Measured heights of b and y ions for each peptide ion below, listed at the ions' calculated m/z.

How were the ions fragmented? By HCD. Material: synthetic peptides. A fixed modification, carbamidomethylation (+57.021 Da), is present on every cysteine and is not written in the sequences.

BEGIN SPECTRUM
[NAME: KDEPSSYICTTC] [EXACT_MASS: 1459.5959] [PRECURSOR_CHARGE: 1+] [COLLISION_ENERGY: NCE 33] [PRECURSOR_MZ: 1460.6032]
# Product m/z,Height,ion
179.048,80,y1+
244.129,160,b2+
280.096,190,y2+
373.172,280,b3+
381.144,60,y3+
470.225,40,b4+
541.174,250,y4+
557.257,190,b5+
644.289,240,b6+
654.259,90,y5+
807.352,890,b7+
817.322,40,y6+
920.436,1000,b8+
1080.467,290,b9+
1088.439,340,y9+
1181.514,190,b10+
1217.481,30,y10+
1282.562,160,b11+
END SPECTRUM

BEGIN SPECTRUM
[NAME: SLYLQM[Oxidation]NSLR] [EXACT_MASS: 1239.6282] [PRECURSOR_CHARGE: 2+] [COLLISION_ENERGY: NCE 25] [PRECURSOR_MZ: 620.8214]
# Product m/z,Height,ion
175.119,90,y1+
201.123,390,b2+
288.203,50,y2+
364.187,610,b3+
375.235,70,y3+
382.690,120,y6++
439.232,190,y7++
477.271,120,b4+
489.278,140,y4+
520.763,1000,y8++
577.305,40,y9++
605.329,40,b5+
636.313,370,y5+
752.365,20,b6+
764.372,830,y6+
866.408,20,b7+
877.456,660,y7+
1040.519,520,y8+
END SPECTRUM

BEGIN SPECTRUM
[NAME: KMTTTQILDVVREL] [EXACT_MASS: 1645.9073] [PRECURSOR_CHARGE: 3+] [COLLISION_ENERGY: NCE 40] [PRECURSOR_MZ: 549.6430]
# Product m/z,Height,ion
132.102,70,y1+
260.143,50,b2+
346.176,20,b6++
361.190,40,b3+
417.246,110,y3+
462.238,30,b4+
516.314,360,y4+
563.286,70,b5+
615.382,420,y5+
691.344,320,b6+
730.409,1000,y6+
804.428,130,b7+
843.493,410,y7+
956.578,50,y8+
1032.539,30,b9+
END SPECTRUM

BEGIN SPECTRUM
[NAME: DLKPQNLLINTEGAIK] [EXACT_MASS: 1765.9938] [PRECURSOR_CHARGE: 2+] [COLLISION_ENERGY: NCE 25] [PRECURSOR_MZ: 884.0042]
# Product m/z,Height,ion
147.113,70,y1+
229.118,30,b2+
260.197,70,y2+
331.234,20,y3+
357.213,140,b3+
388.255,100,y4+
454.266,20,b4+
517.298,20,y5+
582.325,40,b5+
618.346,40,y6+
696.367,30,b6+
705.901,570,y13++
718.891,30,b13++
732.389,160,y7+
754.409,40,b14++
769.949,470,y14++
809.452,70,b7+
810.951,10,b15++
826.491,550,y15++
845.473,140,y8+
922.536,50,b8+
958.557,160,y9+
1035.620,60,b9+
1071.641,50,y10+
1149.663,20,b10+
1185.684,70,y11+
1250.710,10,b11+
1313.742,30,y12+
1379.753,30,b12+
1410.795,1000,y13+
1507.812,40,b14+
1620.896,30,b15+
END SPECTRUM

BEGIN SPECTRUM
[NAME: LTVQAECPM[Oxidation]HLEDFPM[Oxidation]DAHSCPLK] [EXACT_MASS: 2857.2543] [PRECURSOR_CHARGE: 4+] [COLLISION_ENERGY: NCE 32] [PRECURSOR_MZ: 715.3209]
# Product m/z,Height,ion
147.113,460,y1+
215.139,830,b2+
260.197,50,y2+
357.250,350,y3+
371.189,190,y6++
406.708,200,y7++
517.280,90,y4+
586.265,1000,y10++
604.312,390,y5+
659.800,410,y11++
686.302,240,y17+++
717.313,90,y12++
739.646,90,y18+++
741.371,340,y6+
781.834,100,y13++
806.339,370,y20+++
812.408,260,y7+
838.376,100,y14++
849.025,180,y21+++
906.906,180,y15++
927.435,300,y8+
1028.950,300,y17++
1074.471,190,y9+
1171.523,450,y10+
1209.005,190,y20++
END SPECTRUM

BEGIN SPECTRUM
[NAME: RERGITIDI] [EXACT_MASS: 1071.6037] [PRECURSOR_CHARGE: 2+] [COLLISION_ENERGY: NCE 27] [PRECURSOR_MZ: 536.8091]
# Product m/z,Height,ion
132.102,20,y1+
247.129,60,y2+
286.151,30,b2+
357.206,20,b6++
413.748,50,b7++
442.252,20,b3+
471.262,1000,b8++
787.467,20,y7+
END SPECTRUM

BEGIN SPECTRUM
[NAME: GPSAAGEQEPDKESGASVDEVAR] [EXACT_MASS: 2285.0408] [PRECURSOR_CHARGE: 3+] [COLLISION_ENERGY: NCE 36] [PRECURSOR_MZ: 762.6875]
# Product m/z,Height,ion
155.081,570,b2+
175.119,290,y1+
242.114,460,b3+
246.156,80,y2+
313.151,120,b4+
345.224,180,y3+
384.188,80,b5+
474.267,600,y4+
589.294,280,y5+
624.315,130,y12++
681.828,50,y13++
688.362,220,y6+
698.310,60,b8+
730.355,440,y14++
775.394,380,y7+
846.432,180,y8+
903.453,580,y9+
923.427,80,y17++
951.937,350,y18++
987.456,340,y19++
990.485,1000,y10+
1022.975,140,y20++
1066.491,130,y21++
1119.528,570,y11+
1247.623,290,y12+
1362.650,100,y13+
1459.702,740,y14+
1588.745,50,y15+
END SPECTRUM

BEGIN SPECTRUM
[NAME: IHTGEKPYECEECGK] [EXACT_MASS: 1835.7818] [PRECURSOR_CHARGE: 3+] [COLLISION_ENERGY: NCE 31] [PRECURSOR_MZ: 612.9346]
# Product m/z,Height,ion
147.113,190,y1+
204.134,130,y2+
251.150,1000,b2+
352.198,100,b3+
364.165,170,y3+
493.208,100,y4+
528.261,80,b9++
538.262,50,b5+
586.223,180,y9++
608.277,50,b10++
622.250,100,y5+
650.271,150,y10++
743.303,230,y12++
782.281,160,y6+
793.827,750,y13++
911.323,170,y7+
1074.387,70,y8+
1171.439,550,y9+
END SPECTRUM

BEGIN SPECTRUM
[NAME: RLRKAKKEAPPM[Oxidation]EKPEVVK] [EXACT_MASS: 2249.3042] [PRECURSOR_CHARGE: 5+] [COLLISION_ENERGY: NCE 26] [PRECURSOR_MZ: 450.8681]
# Product m/z,Height,ion
147.113,400,y1+
246.181,100,y2+
286.176,200,y5++
294.543,300,b7+++
337.558,200,b8+++
361.237,800,b9+++
377.264,200,b6++
390.546,500,y10+++
393.588,1000,b10+++
425.938,200,b11+++
474.950,200,b12+++
517.964,400,b13+++
536.789,600,y9++
541.351,500,b9++
571.345,600,y5+
585.315,400,y10++
636.028,200,b16+++
669.051,500,b17+++
END SPECTRUM